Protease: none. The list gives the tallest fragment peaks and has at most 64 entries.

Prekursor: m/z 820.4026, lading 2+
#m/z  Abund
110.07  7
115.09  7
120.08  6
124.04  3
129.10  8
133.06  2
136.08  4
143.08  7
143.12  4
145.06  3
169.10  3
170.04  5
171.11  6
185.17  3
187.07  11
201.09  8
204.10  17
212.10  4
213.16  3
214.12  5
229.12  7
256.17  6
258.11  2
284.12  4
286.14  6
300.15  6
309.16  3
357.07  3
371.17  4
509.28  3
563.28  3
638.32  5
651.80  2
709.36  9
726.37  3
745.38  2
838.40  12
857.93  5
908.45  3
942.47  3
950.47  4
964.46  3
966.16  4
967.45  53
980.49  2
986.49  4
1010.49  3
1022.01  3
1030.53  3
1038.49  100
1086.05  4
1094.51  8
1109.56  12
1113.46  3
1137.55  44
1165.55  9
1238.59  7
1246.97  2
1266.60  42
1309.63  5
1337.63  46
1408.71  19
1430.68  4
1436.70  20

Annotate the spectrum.
m/z 1038.49: b9
m/z 967.45: b8
m/z 1337.63: b12
m/z 1137.55: b10
m/z 1266.60: b11
m/z 1436.70: b13
m/z 1408.71: a13
m/z 204.10: y2
m/z 1109.56: a10
m/z 838.40: b7
m/z 187.07: y2-NH3
m/z 709.36: b6
m/z 201.09: int EA
m/z 229.12: int VE
m/z 1238.59: a11
m/z 171.11: int AV
m/z 286.14: y3-NH3
m/z 300.15: int EAV
m/z 1309.63: a12
m/z 638.32: b5
m/z 214.12: int VN
m/z 143.12: int AV-CO
m/z 1010.49: a9
m/z 509.28: b4
m/z 258.11: int QE

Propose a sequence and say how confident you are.
[-17.0265]-QRLQEAEEAVEAVNA
Estimated confidence: high

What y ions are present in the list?
y2.